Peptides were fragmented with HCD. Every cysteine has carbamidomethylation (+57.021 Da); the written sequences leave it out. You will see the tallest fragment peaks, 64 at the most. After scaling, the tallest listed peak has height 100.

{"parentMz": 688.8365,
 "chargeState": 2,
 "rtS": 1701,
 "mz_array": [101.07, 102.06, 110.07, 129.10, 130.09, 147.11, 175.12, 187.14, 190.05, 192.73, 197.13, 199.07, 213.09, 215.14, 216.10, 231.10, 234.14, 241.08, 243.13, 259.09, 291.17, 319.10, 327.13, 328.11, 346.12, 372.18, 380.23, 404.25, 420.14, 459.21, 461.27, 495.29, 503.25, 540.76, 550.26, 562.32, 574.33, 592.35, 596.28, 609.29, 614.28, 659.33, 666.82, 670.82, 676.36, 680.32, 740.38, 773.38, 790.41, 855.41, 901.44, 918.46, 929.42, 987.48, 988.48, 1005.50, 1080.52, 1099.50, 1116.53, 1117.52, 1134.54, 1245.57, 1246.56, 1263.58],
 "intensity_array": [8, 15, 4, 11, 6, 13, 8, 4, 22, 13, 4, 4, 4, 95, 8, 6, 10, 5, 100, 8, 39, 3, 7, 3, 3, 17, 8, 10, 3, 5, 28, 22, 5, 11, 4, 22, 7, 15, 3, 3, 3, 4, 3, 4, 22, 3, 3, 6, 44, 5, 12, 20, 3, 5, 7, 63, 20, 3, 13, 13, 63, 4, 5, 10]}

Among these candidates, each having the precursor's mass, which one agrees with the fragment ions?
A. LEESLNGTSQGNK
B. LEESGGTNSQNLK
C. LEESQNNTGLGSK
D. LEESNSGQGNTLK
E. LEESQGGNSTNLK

C

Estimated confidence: very high, 99%
Peak labels: 147.11: y1, 234.14: y2, 291.17: y3, 404.25: y4, 461.27: y5, 562.32: y6, 676.36: y7, 790.41: y8, 918.46: y9, 1005.50: y10, 503.25: y10²⁺, 1134.54: y11, 1263.58: y12, 243.13: b2, 372.18: b3, 459.21: b4, 129.10: y1-H2O, 130.09: y1-NH3, 659.33: y7-NH3, 773.38: y8-NH3, 901.44: y9-NH3, 987.48: y10-H2O, 988.48: y10-NH3, 1116.53: y11-H2O, 1117.52: y11-NH3, 1245.57: y12-H2O, 1246.56: y12-NH3, 215.14: a2, 680.32: precursor-NH3²⁺, 216.10: int SQ, 231.10: int EE-CO, 241.08: int EE-H2O, 259.09: int EE, 328.11: int EES-H2O, 346.12: int EES, 101.07: imm Q, 102.06: imm E